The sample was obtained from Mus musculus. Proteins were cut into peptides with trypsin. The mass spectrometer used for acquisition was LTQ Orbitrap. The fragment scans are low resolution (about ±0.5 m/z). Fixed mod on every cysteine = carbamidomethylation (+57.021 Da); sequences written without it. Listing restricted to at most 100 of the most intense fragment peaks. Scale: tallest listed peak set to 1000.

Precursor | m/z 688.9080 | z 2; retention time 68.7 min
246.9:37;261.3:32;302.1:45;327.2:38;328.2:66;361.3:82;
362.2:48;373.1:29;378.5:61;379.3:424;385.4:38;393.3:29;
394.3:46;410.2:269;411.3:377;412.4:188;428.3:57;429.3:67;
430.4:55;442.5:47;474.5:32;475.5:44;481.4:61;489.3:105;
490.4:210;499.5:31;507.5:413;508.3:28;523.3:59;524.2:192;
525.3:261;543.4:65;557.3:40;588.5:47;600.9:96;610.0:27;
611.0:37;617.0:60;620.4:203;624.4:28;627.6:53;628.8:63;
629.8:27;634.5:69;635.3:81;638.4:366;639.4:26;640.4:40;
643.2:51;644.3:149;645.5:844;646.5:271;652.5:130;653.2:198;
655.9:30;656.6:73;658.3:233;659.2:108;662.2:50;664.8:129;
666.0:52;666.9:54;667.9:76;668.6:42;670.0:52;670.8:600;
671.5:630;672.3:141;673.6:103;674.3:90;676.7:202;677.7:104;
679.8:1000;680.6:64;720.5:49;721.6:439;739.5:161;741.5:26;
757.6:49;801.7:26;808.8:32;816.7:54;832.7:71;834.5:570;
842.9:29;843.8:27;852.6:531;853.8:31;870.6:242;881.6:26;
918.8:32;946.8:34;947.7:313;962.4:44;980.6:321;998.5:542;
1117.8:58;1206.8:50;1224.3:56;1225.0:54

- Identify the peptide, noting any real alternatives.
    TGTGLLLTLQPEK[+6.0201] [99%]

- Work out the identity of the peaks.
  361.3 [y3-H2O or y6^2]; 379.3 [y3]; 489.3 [y4-H2O]; 490.4 [y4-NH3]; 507.5 [y4]; 508.3 [y4+i]; 525.3 [b6-H2O]; 543.4 [b6]; 600.9 [y11-H2O^2]; 620.4 [y5]; 638.4 [y12^2 or b7-H2O]; 656.6 [b7]; 679.8 [prec-H2O^2]; 721.6 [y6]; 739.5 [b8-H2O]; 757.6 [b8]; 834.5 [y7]; 852.6 [b9-H2O]; 870.6 [b9]; 947.7 [y8]; 980.6 [b10-H2O]; 998.5 [b10]; 1117.8 [y10]; 1206.8 [b12-H2O]

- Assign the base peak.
  m/z 679.8 is prec-H2O^2: the whole peptide after loss of water.